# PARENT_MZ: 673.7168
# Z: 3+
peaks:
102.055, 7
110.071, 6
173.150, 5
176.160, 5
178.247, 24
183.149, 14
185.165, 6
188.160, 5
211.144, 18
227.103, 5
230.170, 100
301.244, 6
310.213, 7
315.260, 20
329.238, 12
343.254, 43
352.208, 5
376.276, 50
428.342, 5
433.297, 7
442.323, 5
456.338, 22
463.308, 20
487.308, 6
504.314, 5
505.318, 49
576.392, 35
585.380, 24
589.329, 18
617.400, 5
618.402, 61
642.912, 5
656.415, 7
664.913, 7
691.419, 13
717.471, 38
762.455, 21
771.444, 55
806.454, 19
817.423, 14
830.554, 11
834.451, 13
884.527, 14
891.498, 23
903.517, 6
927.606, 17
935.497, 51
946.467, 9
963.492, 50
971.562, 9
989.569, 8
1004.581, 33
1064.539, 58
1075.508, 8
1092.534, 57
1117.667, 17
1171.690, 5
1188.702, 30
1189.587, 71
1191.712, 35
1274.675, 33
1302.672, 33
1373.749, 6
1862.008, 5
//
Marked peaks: 102.06 (Imm-E) | 230.17 (intact tag) | 310.21 (internal-PLV) | 352.21 (b4²⁺) | 376.28 (y1) | 487.31 (y2-H2O) | 505.32 (y2) | 589.33 (b3-NH3) | 618.40 (y3) | 717.47 (y4) | 806.45 (a5) | 817.42 (b5-NH3) | 830.55 (y5) | 834.45 (b5) | 927.61 (y6) | 935.50 (a6) | 946.47 (b6-NH3) | 963.49 (b6) | 1064.54 (a7) | 1075.51 (b7-NH3) | 1092.53 (b7) | 1189.59 (b8) | 1274.68 (a9) | 1302.67 (b9)
Candidates, best first:
1. [+229.1629]-RYGPMEEPLVIEK[+229.1629] | 99%
PTMs: a TMT 6/10/11-plex tag on the N-terminus and a TMT 6/10/11-plex tag on K13; Monoisotopic mass: 2018.1276 Da; Explained intensity: 57%; Cleavages seen: 9 of 12; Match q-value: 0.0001; From protein: Phospholipid hydroperoxide glutathione peroxidase GPX4 (GPX4, P36969); Protein positions: 179-191; Protein's organism: Homo sapiens; Residues the ladder does not order: R1-P4

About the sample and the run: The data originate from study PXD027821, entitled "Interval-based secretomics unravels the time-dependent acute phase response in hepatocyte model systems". The sample under study is from Homo sapiens. Sample details: material: secretome (cell culture supernatant). The peptides come from proteins digested with trypsin. Data were collected on Q Exactive.